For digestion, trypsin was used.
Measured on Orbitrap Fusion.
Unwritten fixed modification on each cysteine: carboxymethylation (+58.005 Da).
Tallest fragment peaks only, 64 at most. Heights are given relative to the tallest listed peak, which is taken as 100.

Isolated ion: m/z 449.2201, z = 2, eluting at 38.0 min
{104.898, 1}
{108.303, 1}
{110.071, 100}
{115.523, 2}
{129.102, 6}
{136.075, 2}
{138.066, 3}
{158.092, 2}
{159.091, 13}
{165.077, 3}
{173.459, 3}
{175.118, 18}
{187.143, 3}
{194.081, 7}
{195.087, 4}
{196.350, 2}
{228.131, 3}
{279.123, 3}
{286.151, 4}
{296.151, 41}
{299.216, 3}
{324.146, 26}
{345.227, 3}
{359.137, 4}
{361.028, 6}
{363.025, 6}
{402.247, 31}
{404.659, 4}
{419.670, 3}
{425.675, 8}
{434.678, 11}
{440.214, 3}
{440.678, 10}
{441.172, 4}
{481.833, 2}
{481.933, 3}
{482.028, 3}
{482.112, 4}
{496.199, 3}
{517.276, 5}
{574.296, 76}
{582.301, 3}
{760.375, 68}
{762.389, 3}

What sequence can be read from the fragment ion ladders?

The 2+ precursor at m/z 449.2201 corresponds to a neutral mass of 896.426 Da.

We read the y series from the C-terminus, starting from water plus a proton (19.018):
y1 175.118: +156.100 = R
y3 402.247: +227.129 = a gap that could be A + R, or L/I + N, or Q + V
y4 517.276: +115.029 = D
y5 574.296: +57.020 = G
y6 760.375: +186.079 = W
Difference between MH+ and the last y ion: 137.06 = H

Take a proton (1.007) as the start and read the b series from the N-terminus:
b2 324.146: +323.139 = a gap that could be H + W
b4 496.199: +172.053 = a gap that could be D + G
Spacing between the final b ion and MH+ minus water: 383.22 = residues left unassigned

So far the sequence reads HWGD[gap 227.129]R, with masses in place of the unread parts.

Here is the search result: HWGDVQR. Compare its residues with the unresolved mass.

Gap 227.129 -> VQ (227.127)
Its calculated mass is 896.425 Da, and the precursor gives 896.426.

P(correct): 99%
Assignments:
immonium H 110.071
y5 574.296
y6 760.375
a2 296.151
y3 402.247
b2 324.146
y1 175.118
immonium W 159.091
y4 517.276
y2-NH3 286.151
int WGD 359.137
b4 496.199
precursor-H2O++ 440.214
y1-NH3 158.092